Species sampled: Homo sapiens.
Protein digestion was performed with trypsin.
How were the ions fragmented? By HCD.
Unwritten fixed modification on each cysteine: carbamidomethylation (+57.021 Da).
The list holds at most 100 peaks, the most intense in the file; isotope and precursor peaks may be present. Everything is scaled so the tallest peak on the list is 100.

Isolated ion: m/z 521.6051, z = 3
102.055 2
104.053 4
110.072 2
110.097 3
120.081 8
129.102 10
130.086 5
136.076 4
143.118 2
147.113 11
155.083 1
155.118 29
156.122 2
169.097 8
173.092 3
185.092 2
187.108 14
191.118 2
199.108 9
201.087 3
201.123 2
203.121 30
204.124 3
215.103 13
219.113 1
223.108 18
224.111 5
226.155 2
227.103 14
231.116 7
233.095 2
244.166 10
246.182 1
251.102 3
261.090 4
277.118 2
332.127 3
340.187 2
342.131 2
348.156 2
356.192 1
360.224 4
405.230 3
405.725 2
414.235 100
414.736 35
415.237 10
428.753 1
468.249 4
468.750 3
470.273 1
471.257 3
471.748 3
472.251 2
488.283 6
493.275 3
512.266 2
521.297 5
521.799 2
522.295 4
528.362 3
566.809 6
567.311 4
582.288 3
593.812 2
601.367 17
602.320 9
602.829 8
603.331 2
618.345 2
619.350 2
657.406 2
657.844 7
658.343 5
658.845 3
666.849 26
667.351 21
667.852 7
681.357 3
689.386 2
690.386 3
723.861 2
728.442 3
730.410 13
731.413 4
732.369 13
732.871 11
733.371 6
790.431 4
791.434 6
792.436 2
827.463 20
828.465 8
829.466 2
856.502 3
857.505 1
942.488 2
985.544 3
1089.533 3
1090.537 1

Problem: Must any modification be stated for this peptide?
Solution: None to report.

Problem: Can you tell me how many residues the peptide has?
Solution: Length: 13 residues.

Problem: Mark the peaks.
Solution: 147.113 y1 +K; 244.166 y2 +P; 528.362 y4 +RK; 657.406 y5 +E; 728.442 y6 +A; 856.502 y7 +Q; 428.753 y7++; 985.544 y8 +E; 493.275 y8++; 566.809 y9++ +F; 666.849 y11++ +EA; 732.369 y12++ +M; 231.116 b2 +VM; 129.102 y1-H2O; 130.086 y1-NH3; 226.155 y2-H2O; 593.812 y10-NH3++; 657.844 y11-H2O++; 723.861 y12-NH3++; 203.121 a2; 332.127 int. MEA; 348.156 int. EAF; 102.055 imm. E; 104.053 imm. M; 120.081 imm. F; 204.124 a2 13C; 567.311 y9++ 13C; 658.343 y11-H2O++ 13C; 658.845 y11-H2O++ 13C2; 667.351 y11++ 13C; 667.852 y11++ 13C2; 732.871 y12++ 13C; 733.371 y12++ 13C2; 857.505 y7 13C

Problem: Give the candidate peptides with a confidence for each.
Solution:
* VMEAFEQAERKPK	99%

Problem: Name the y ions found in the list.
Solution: y1, y2, y4, y5, y6, y7, y8, y9, y11 and y12.

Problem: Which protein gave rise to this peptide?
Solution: 2-oxoisovalerate dehydrogenase subunit alpha, mitochondrial (BCKDHA, P12694), residues 390 to 402.

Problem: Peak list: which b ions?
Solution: b2.

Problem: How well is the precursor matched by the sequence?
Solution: Theoretical m/z 521.6047; mass error +0.8 ppm.